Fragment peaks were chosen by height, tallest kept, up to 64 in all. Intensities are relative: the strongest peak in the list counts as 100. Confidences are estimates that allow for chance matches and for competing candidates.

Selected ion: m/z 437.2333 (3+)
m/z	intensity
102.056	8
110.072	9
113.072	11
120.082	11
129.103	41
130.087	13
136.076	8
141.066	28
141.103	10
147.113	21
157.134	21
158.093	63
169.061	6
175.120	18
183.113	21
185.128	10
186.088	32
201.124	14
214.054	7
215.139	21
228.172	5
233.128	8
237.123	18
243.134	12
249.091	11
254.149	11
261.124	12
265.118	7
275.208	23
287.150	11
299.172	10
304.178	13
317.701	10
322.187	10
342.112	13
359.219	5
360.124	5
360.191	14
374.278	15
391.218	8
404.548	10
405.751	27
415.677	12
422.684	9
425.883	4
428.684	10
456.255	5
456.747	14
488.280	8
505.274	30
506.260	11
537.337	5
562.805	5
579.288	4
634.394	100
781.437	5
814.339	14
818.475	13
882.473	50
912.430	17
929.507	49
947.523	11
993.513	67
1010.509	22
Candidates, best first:
* NAIETM(ox)PYVKK [high]
Elemental formula: C58H96N14O18S | Calculated mass: 1308.6748 Da | Explained intensity: 59% | Bond coverage: 9 of 10 | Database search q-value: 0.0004 | From protein: Ribonucleoside-diphosphate reductase subunit M2 B (RRM2B, Q7LG56) | Species: Homo sapiens | Residues whose order the peaks leave open: N1-A2
Peaks accounted for: {"634.394": "y_5", "993.513": "y_8-H2O", "158.093": "a_2", "882.473": "y_7", "129.103": "y_1-H2O", "186.088": "b_2", "275.208": "y_2", "147.113": "y_1", "157.134": "AI-CO internal", "215.139": "IE-CO internal", "374.278": "y_3", "360.191": "PYV internal", "130.087": "y_1-NH3", "818.475": "y_7-CH4SO", "261.124": "PY internal", "243.134": "IE internal", "249.091": "TM(ox) internal", "506.260": "y_8^2+", "947.523": "y_8-CH4SO", "185.128": "AI internal", "299.172": "b_3", "317.701": "y_5^2+", "136.076": "imm. Y", "233.128": "PY-CO internal", "102.056": "imm. E", "391.218": "y_6^2+", "169.061": "b_2-NH3", "562.805": "y_9^2+", "537.337": "y_4", "359.219": "y_6-CH4SO^2+", "781.437": "y_6", "228.172": "VK internal"}

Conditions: The sample was prepared from Homo sapiens. The peptides were measured without protease digestion. Acquired on orbitrap.